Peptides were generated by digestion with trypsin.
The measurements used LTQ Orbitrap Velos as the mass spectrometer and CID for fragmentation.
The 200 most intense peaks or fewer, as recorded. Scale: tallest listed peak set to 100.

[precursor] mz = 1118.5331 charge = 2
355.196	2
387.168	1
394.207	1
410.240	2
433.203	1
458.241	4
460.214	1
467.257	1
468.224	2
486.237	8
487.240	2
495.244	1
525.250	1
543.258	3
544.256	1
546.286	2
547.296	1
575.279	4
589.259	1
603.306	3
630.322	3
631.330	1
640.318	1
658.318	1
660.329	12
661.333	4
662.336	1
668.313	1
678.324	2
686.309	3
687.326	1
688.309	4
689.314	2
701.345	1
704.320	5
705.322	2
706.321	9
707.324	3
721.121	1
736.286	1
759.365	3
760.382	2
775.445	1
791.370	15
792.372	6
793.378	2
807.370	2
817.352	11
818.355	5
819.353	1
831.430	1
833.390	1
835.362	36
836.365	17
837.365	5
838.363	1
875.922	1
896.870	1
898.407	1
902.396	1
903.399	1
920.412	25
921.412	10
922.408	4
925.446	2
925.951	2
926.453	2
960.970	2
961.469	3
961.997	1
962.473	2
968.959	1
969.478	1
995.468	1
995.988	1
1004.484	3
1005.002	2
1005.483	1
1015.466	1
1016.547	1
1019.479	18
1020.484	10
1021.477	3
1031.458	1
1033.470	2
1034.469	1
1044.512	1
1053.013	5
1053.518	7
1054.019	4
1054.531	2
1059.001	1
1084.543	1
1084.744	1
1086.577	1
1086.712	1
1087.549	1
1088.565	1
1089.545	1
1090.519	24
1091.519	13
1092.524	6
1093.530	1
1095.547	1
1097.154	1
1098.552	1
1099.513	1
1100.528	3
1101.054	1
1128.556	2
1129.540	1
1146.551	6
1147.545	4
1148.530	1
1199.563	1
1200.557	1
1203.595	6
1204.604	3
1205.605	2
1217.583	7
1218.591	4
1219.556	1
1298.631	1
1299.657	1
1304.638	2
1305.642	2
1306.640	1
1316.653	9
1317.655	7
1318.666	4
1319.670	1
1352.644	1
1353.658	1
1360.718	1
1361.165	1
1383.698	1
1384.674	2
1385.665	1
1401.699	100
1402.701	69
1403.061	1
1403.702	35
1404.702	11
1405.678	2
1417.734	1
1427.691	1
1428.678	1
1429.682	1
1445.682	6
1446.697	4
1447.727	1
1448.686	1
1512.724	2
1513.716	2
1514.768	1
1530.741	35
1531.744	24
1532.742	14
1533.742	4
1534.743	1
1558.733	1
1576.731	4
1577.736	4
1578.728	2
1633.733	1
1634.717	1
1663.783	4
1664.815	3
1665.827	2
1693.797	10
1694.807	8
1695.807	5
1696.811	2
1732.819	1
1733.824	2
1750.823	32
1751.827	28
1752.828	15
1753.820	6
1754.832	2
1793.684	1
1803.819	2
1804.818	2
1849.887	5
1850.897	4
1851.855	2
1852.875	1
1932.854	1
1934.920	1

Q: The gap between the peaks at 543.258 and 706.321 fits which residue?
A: Spacing 163.063 -> tyrosine (Y), residue mass 163.063.

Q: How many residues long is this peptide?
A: The peptide is 21 residues long.

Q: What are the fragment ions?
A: y3 433.20 | y4 546.29 | y5 603.31 | y6 660.33 | y7 791.37 | y8 920.41 | y9 1019.48 | y10 1090.52 | y11 1203.60 | y12 1304.64 | y13 1401.70 | y13++ 701.35 | y14 1530.74 | y15 1693.80 | y16 1750.82 | y16++ 875.92 | y17 1849.89 | y17++ 925.45 | y18++ 960.97 | y19++ 1004.48 | y20++ 1053.01 | b4 387.17 | b5 486.24 | b6 543.26 | b7 706.32 | b8 835.36 | b10 1033.47 | b11 1146.55 | b12 1217.58 | b13 1316.65 | b14 1445.68 | b15 1576.73 | y8-H2O 902.40 | y13-H2O 1383.70 | y13-NH3 1384.67 | y14-H2O 1512.72 | y14-NH3 1513.72 | y16-H2O 1732.82 | y19-H2O++ 995.47 | b5-H2O 468.22 | b6-H2O 525.25 | b7-H2O 688.31 | b8-H2O 817.35 | b12-H2O 1199.56 | b12-NH3 1200.56 | b13-H2O 1298.63 | b14-H2O 1427.69 | b15-H2O 1558.73 | a5 458.24 | a7 678.32 | a8 807.37 | internal PSAV 355.20 | internal PSAVGY 575.28 | b5 iso1 487.24 | b6 iso1 544.26 | y6 iso1 661.33 | y6 iso2 662.34 | b7-H2O iso1 689.31 | b7 iso1 707.32 | y7 iso1 792.37 | y7 iso2 793.38 | b8-H2O iso1 818.36 | b8-H2O iso2 819.35 | b8 iso1 836.37 | b8 iso2 837.37 | b8 iso3 838.36 | y8-H2O iso1 903.40 | y8 iso1 921.41 | y8 iso2 922.41 | y17++ iso1 925.95 | y17++ iso2 926.45 | y18++ iso1 961.47 | y9 iso1 1020.48 | b10 iso1 1034.47 | y20++ iso1 1053.52 | y20++ iso2 1054.02 | y10 iso1 1091.52 | y10 iso2 1092.52 | y10 iso3 1093.53 | b11 iso1 1147.55 | y11 iso1 1204.60 | y11 iso2 1205.61 | b12 iso1 1218.59 | y12 iso1 1305.64 | y12 iso2 1306.64 | b13 iso1 1317.66 | b13 iso2 1318.67 | b13 iso3 1319.67 | y13 iso1 1402.70 | y13 iso2 1403.70 | y13 iso3 1404.70 | b14 iso1 1446.70 | y14 iso1 1531.74 | y14 iso2 1532.74 | y14 iso3 1533.74 | b15 iso1 1577.74 | b15 iso2 1578.73 | y15 iso1 1694.81 | y15 iso2 1695.81 | y15 iso3 1696.81 | y16-H2O iso1 1733.82 | y16 iso1 1751.83 | y16 iso2 1752.83 | y16 iso3 1753.82 | y17 iso1 1850.90

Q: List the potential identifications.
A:
1) MPSAVGYQ[+0.9840]PTLAVEMGGLQ[+0.9840]ER (secure)

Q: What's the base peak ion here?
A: The ion observed at m/z 1401.699 is y13. It represents the last 13 residues (PTLAVEMGGLQER), charge 1+.

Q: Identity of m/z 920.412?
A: m/z 920.412 is labelled y8, which refers to the last 8 residues (EMGGLQER), charge 1+.